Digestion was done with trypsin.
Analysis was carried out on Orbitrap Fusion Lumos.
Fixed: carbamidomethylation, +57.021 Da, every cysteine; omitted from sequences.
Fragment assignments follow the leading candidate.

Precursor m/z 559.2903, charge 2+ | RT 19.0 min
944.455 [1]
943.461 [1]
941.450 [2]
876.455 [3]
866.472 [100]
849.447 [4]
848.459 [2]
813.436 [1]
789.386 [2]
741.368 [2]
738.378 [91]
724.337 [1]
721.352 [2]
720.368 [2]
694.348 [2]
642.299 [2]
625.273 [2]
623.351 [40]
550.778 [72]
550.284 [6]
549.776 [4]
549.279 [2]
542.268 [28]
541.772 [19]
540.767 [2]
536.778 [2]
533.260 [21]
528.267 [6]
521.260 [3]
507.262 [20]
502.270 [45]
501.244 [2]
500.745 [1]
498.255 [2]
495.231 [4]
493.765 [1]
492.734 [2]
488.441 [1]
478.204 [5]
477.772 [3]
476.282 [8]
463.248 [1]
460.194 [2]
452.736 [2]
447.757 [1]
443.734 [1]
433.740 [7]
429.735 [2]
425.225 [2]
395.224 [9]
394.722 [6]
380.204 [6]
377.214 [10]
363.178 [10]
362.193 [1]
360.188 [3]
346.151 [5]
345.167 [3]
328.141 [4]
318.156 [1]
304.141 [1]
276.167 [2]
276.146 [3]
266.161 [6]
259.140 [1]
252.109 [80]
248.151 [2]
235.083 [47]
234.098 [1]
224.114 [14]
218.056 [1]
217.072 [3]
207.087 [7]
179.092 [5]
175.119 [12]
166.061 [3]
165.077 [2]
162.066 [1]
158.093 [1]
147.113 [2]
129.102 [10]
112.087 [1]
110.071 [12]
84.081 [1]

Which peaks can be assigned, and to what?
175.119 is y1 +R, 276.167 is y2 +T, 377.214 is y3 +T, 476.282 is y4 +V, 623.351 is y5 +F, 738.378 is y6 +D, 866.472 is y7 +K, 433.740 is y7^2, 502.270 is y8^2 +H, 252.109 is b2 +NH, 380.204 is b3 +K, 495.231 is b4 +D, 642.299 is b5 +F, 741.368 is b6 +V, 943.461 is b8 +TT, 158.093 is y1-NH3, 259.140 is y2-NH3, 360.188 is y3-NH3, 720.368 is y6-H2O, 721.352 is y6-NH3, 848.459 is y7-H2O, 849.447 is y7-NH3, 425.225 is y7-NH3^2, 234.098 is b2-H2O, 235.083 is b2-NH3, 362.193 is b3-H2O, 363.178 is b3-NH3, 478.204 is b4-NH3, 625.273 is b5-NH3, 724.337 is b6-NH3, 224.114 is a2, 550.284 is precursor-H2O^2, 550.778 is precursor-NH3^2, 266.161 is HK internal, 84.081 is K-NH3 immonium, 110.071 is H immonium, 112.087 is R-NH3 immonium

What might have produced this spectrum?
NHKDFVTTR
Est. probability: 99%
Other possibilities: n/a

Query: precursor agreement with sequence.
Compared with the calculated m/z (559.2911), the error amounts to -1.4 ppm.

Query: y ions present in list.
y1, y2, y3, y4, y5, y6, y7 and y8.